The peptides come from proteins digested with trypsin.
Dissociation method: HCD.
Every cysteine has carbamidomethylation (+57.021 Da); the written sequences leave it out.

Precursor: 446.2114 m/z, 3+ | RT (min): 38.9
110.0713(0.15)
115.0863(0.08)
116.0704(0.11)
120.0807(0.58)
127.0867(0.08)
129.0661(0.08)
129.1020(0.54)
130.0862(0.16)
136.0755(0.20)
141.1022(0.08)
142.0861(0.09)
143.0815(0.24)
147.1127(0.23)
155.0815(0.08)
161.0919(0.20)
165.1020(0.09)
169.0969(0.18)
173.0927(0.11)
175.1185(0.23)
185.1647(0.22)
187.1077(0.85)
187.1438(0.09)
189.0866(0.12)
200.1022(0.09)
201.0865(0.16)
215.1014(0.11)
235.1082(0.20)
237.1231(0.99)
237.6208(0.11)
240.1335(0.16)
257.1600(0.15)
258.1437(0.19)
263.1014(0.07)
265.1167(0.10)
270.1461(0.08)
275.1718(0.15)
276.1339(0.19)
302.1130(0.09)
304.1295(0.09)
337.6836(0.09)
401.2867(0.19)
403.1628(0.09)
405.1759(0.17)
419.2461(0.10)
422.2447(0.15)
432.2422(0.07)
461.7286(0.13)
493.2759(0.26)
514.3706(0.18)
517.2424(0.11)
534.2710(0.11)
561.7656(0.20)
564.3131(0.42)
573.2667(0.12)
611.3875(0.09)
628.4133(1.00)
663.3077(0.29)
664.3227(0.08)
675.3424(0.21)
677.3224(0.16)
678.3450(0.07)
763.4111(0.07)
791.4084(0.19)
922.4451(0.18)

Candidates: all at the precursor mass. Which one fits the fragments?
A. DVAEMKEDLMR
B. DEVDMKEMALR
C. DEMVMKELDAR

Option A. How many b and y ions match? 9 for A, 1 for B and 1 for C.

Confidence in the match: almost certain
What each peak is: 187.11: a2, 663.31: y5, 175.12: y1, 561.77: y9(2+), 791.41: y6, 258.14: a3, 922.45: y7, 461.73: y7(2+), 534.27: y4, 517.24: y4-NH3, 215.10: b2, 419.25: y3